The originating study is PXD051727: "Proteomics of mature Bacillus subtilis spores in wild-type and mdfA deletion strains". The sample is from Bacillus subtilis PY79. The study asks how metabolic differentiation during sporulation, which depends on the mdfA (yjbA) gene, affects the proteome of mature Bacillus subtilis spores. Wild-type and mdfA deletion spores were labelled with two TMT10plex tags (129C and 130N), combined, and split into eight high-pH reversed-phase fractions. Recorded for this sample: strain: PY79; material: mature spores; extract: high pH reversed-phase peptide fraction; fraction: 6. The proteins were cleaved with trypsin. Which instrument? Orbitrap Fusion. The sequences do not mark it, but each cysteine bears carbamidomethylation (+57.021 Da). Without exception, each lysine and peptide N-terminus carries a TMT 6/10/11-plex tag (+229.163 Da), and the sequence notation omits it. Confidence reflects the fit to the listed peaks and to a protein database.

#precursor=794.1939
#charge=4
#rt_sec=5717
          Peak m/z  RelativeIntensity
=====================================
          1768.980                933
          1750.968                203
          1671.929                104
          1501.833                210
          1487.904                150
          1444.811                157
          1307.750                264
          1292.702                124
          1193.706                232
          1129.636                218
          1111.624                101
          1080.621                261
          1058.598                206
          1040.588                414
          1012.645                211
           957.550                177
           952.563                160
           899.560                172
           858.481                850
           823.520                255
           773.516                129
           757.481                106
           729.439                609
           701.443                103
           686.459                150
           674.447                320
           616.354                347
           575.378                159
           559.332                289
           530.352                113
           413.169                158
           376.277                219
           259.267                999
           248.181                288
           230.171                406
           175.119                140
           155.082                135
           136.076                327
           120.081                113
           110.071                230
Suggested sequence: LTN(deam)GIEVTAYIPGIGHNLQEHSVVLIR [good, 95%]
Modifications: deamidation on N3
Elemental formula: C140[13C]4H234N37[15N]O42
Error: +0.6 ppm
Intensity explained: 70%
Bond coverage: 19 of 26
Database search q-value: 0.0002
Protein match: Small ribosomal subunit protein uS12 (rpsL, P21472)
Position in protein: 70-96
Taxon: Bacillus subtilis
Measured neutral mass: 3172.746 Da
Order taken from the database: L1-N3, G13-I14, S22-I26
Annotation:
- y1, 175.119
- y6, 686.459
- y7, 823.520
- y8, 952.563
- y9, 1080.621
- y10, 1193.706
- y11, 1307.750
- y12, 1444.811
- y13, 1501.833
- y15, 1671.929
- y16, 1768.980
- b3, 559.332
- b4, 616.354
- b5, 729.439
- b6, 858.481
- b7, 957.550
- b8, 1058.598
- b9, 1129.636
- b10, 1292.702
- y16-H2O, 1750.968
- b8-H2O, 1040.588
- a5, 701.443
- PG internal, 155.082
- H immonium, 110.071
- Y immonium, 136.076
- intact tag, 230.171